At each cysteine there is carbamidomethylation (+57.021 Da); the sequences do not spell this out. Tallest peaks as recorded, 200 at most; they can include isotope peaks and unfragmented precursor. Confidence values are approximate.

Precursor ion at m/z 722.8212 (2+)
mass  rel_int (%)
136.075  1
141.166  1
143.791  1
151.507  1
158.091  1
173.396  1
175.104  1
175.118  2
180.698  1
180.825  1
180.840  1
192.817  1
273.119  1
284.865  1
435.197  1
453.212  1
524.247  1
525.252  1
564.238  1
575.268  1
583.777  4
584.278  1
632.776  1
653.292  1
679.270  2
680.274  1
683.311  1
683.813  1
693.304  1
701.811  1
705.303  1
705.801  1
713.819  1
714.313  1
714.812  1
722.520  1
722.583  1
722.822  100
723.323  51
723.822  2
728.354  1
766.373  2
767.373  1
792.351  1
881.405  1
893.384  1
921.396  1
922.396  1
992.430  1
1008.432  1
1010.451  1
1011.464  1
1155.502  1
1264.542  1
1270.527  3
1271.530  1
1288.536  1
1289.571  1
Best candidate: YDREDLESFDR, secure, 99%
Chemical formula: C61H89N17O24
Monoisotopic mass: 1443.6266 Da
Error: +0.8 ppm
Explained intensity: 97%
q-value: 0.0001
Protein: Ribonuclease G (rng, A0A0D8FY37)
Position in protein: 177-187
Organism: Ferrimicrobium acidiphilum
Observed mass: 1443.628 Da
Ion assignments: [(136.075, "Imm-Y"), (158.091, "y1-NH3"), (175.118, "y1"), (273.119, "y2-NH3"), (435.197, "b3"), (524.247, "y4"), (525.252, "y4 13C"), (564.238, "b4"), (575.268, "y9-NH3++"), (583.777, "y9++"), (584.278, "y9++ 13C"), (632.776, "y10-NH3++"), (653.292, "y5"), (679.270, "b5"), (680.274, "b5 13C"), (713.819, "precursor-H2O++"), (714.313, "precursor-NH3++"), (714.812, "precursor-NH3++ 13C"), (722.822, "precursor++"), (723.323, "precursor++ 13C"), (723.822, "precursor++ 13C2"), (766.373, "y6"), (767.373, "y6 13C"), (792.351, "b6"), (881.405, "y7"), (921.396, "b7"), (922.396, "b7 13C"), (992.430, "y8-H2O"), (1008.432, "b8"), (1010.451, "y8"), (1011.464, "y8 13C"), (1155.502, "b9"), (1264.542, "y10-NH3"), (1270.527, "b10"), (1271.530, "b10 13C")]

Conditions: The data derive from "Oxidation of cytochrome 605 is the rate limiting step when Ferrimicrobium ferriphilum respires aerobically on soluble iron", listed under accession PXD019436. Organism of origin: Ferrimicrobium acidiphilum DSM 19497. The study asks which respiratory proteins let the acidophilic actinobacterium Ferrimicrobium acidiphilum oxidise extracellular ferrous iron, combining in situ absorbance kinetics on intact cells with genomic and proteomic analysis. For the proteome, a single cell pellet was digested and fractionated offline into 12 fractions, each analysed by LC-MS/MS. Sample conditions: run type: fraction series; strain: DSM 19497; material: cells; fraction: basic reverse phase fraction 02. Protease for the digest: trypsin. Run on Orbitrap Fusion, fragmented with HCD.